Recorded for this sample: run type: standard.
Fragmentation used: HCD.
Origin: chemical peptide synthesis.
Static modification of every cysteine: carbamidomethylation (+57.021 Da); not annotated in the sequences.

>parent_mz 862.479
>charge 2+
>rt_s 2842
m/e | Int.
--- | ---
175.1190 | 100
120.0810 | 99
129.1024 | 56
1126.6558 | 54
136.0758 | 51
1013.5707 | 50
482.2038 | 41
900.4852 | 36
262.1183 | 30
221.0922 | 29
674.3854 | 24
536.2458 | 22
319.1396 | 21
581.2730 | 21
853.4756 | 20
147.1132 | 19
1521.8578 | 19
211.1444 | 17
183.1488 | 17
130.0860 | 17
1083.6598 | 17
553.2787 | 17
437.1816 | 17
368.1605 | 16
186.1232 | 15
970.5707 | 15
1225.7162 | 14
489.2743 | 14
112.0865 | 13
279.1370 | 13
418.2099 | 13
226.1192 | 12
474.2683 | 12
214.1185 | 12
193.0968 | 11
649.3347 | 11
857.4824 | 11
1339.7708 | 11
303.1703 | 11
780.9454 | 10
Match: YGFNVIISRSLGIER
Confidence in the match: 99%
Modifications: none
Molecular formula: C78H126N22O22
Fragment matches: 175.12 y1, 474.27 y4, 674.39 y6, 780.95 y14 2+, 221.09 b2, 368.16 b3, 482.20 b4, 581.27 b5, 900.49 y8-NH3, 1013.57 y9-NH3, 1126.66 y10-NH3, 1225.72 y11-NH3, 1339.77 y12-NH3, 193.10 a2, 553.28 a5, 853.48 prec-H2O 2+, 186.12 internal-NV-CO, 214.12 internal-NV, 262.12 internal-FN, 319.14 internal-GFN, 418.21 internal-GFNV, 112.09 immonium R-NH3, 120.08 immonium F, 136.08 immonium Y